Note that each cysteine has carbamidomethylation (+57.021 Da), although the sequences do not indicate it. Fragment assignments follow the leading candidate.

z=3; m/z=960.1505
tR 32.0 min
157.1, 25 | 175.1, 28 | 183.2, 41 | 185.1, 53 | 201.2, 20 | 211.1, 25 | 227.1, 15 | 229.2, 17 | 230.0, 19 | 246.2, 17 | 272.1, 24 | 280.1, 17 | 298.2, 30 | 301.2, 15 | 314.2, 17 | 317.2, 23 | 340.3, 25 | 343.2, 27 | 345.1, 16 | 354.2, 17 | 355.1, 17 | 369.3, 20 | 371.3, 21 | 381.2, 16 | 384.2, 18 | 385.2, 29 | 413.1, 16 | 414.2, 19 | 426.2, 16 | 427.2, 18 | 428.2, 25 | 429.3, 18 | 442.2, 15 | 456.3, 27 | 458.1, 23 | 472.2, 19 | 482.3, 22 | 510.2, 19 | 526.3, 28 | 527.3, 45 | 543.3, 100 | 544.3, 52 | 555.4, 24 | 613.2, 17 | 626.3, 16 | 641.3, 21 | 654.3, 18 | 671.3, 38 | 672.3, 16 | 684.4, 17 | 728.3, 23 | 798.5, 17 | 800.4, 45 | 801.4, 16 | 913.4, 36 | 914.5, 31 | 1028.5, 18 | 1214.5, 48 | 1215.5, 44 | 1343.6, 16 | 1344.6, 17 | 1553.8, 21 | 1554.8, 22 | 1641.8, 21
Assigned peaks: y1 +R at 175.1; y2 +A at 246.2; y3 +A at 317.2; y5 +PE at 543.3; y5++ at 272.1; y6 +Q at 671.3; y7 +E at 800.4; y8 +L at 913.4; y9 +D at 1028.5; y11 +GE at 1214.5; y12 +E at 1343.6; y14 +PL at 1553.8; b2 +LA at 185.1; b3 +E at 314.2; b4 +A at 385.2; b5 +A at 456.3; b6 +V at 555.4; b7 +A at 626.3; b9 +GD at 798.5; y5-NH3 at 526.3; a6 at 527.3; y1-H2O or a2 at 157.1; y4-H2O or a5 at 428.2; y6-NH3 or b14-H2O++ at 654.3; y6 isotope at 672.3; y7 isotope at 801.4; y11 isotope at 1215.5; y14 isotope at 1554.8
Proposed peptide: LAEAAVAGDIDLVSPLEGEDLEQPEAAR (confidence 99%)
Precursor mass error: +1.8 ppm
Share of listed intensity explained: 52%
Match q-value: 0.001
Protein's organism: Chlamydomonas reinhardtii
Measured neutral mass: 2877.430 Da
Order taken from the database: L1-A2, G8-D9, I10-S14, P15-L16, G18-E19, P24-E25

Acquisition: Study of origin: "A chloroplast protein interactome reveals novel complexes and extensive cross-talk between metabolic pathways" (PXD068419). The sample was obtained from Chlamydomonas reinhardtii. Sample conditions: material: cells; genotype: expressing Venus-3xFLAG-tagged chloroplast protein; treatment: anti-FLAG affinity purification; medium: TP medium, air bubbling, 150 umol photons m-2 s-1 light; extract: FLAG pull-down eluate, in-gel tryptic digest. Digestion of the proteins employed trypsin. Instrument of acquisition: Orbitrap Fusion Lumos. Expect fragment mass errors of up to 0.5 m/z.